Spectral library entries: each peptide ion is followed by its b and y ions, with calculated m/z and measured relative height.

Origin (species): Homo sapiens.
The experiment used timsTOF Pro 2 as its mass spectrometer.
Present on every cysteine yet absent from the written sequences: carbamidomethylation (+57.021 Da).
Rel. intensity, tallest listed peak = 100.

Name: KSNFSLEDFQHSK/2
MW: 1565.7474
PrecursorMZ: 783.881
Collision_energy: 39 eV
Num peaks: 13
371.204 78 y3
477.246 65 b4
499.262 51 y4
646.331 53 y5
677.362 100 b6
761.358 38 y6
921.431 91 b8
1003.484 36 y8
1068.500 61 b9
1090.516 28 y9
1196.558 25 b10
1333.617 15 b11
1438.660 7 y12

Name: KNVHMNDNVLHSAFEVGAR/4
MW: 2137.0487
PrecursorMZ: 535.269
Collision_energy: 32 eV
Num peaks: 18
303.178 25 y3
402.246 28 y4
479.272 17 b4
531.289 50 y5
543.788 31 y10++
610.313 22 b5
650.344 46 y12++
678.357 27 y6
730.857 25 b13++
749.394 100 y7
764.879 34 y14++
836.426 42 y8
839.383 10 b7
898.928 26 y16++
953.426 15 b8
973.485 24 y9
1052.494 16 b9
1086.569 17 y10

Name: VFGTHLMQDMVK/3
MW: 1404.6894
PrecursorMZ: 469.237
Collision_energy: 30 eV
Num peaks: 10
377.222 37 y3
501.249 63 y8++
551.773 97 y9++
580.284 99 y10++
620.307 55 y5
630.299 38 b11++
653.818 100 y11++
751.348 23 y6
864.432 55 y7
1160.523 43 b10

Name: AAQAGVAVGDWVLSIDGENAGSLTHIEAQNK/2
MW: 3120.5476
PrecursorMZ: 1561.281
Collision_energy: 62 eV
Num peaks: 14
399.199 6 b5
569.304 43 b7
589.294 100 y5
668.373 60 b8
702.378 13 y6
725.394 57 b9
839.437 36 y7
840.421 47 b10
940.485 51 y8
1026.500 6 b11
1053.569 24 y9
1268.659 41 y12
1553.796 22 b16
1568.766 28 y15

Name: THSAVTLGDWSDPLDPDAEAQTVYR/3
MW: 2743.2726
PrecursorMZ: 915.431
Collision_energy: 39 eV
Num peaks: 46
239.114 23 b2
338.182 41 y2
437.251 29 y3
496.251 59 b5
534.759 31 b10++
538.298 38 y4
575.280 39 y10++
578.275 58 b11++
597.299 37 b6
632.794 79 y11++
635.789 40 b12++
666.357 32 y5
684.315 37 b13++
689.336 36 y12++
710.383 27 b7
737.394 29 y6
737.862 100 y13++
740.857 43 b14++
767.405 37 b8
795.376 41 y14++
798.370 41 b15++
838.892 37 y15++
846.897 29 b16++
866.437 52 y7
882.432 33 b9
904.410 38 b17++
937.474 15 y8
939.929 30 b18++
1004.450 41 b19++
1017.956 50 y18++
1039.969 31 b20++
1052.501 41 y9
1068.511 20 b10
1074.498 38 y19++
1103.998 41 b21++
1149.553 85 y10
1155.543 31 b11
1204.056 39 b23++
1253.590 28 y23++
1264.580 46 y11
1270.570 29 b12
1377.664 16 y12
1474.717 7 y13
1480.707 28 b14
1589.744 20 y14
1595.734 7 b15

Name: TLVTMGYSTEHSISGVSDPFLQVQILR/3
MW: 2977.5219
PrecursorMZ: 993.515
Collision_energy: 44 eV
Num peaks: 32
288.203 63 y2
314.207 72 b3
401.287 48 y3
415.255 53 b4
529.346 33 y4
557.343 85 y9++
603.317 55 b6
614.856 94 y10++
628.414 54 y5
654.300 68 b12++
710.842 22 b13++
754.359 81 b14++
756.473 33 y6
779.933 94 y14++
782.869 61 b15++
832.403 85 b16++
853.412 50 b8
869.557 67 y7
933.433 84 b18++
948.521 76 y17++
1013.042 75 y18++
1016.625 100 y8
1083.503 57 b10
1107.082 78 y20++
1113.678 67 y9
1188.613 80 y21++
1217.124 64 y22++
1228.705 29 y10
1315.737 37 y11
1333.168 28 y24++
1420.678 57 b13
1558.859 46 y14

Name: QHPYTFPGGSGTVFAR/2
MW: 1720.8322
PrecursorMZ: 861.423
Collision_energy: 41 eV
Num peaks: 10
266.125 100 b2
526.241 57 b4
650.362 24 y6
774.357 52 b6
851.437 44 y9
948.490 67 y10
1095.558 22 y11
1196.606 6 y12
1359.669 29 y13
1456.722 29 y14

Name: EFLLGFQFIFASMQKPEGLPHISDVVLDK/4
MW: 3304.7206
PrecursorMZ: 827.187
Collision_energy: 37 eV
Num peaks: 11
277.118 52 b2
390.202 63 b3
503.286 55 b4
561.811 59 y10++
688.388 42 y6
997.025 52 y18++
1106.078 100 y20++
1122.615 33 y10
1162.620 53 y21++
1236.154 75 y22++
1300.183 63 y23++